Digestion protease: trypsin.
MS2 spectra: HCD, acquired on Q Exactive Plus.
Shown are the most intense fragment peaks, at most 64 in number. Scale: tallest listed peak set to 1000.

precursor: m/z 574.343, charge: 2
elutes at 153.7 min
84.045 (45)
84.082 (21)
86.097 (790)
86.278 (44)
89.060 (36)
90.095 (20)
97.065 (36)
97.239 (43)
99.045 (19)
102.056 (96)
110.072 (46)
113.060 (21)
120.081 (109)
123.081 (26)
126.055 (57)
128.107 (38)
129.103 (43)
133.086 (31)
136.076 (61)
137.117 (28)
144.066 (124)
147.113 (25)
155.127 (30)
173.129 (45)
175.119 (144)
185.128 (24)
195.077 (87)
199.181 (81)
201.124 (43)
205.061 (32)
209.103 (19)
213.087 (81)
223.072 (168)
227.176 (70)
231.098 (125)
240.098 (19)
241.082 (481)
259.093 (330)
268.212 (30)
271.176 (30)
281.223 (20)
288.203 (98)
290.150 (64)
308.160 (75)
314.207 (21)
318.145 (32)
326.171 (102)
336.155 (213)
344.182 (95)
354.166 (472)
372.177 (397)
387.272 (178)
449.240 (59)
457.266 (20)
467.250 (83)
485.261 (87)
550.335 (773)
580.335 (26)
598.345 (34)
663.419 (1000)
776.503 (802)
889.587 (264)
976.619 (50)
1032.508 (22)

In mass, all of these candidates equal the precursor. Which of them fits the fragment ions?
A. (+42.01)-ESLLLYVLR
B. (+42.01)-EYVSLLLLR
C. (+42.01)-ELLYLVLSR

Choose A, (+42.01)-ESLLLYVLR.

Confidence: probable
What each peak is: 84.05 imm(E-H2O), 86.10 imm(L/I), 102.06 imm(E), 136.08 imm(Y), 144.07 a1, 173.13 internal SL-CO, 175.12 y1, 199.18 internal LL-CO, 201.12 internal SL, 227.18 internal LL, 231.10 a2, 241.08 b2-H2O, 259.09 b2, 271.18 y2-NH3, 288.20 y2, 314.21 internal SLL, 344.18 a3, 354.17 b3-H2O, 372.18 b3, 387.27 y3, 457.27 a4, 467.25 b4-H2O, 485.26 b4, 550.34 y4, 580.34 b5-H2O, 598.35 b5, 663.42 y5, 776.50 y6, 889.59 y7, 976.62 y8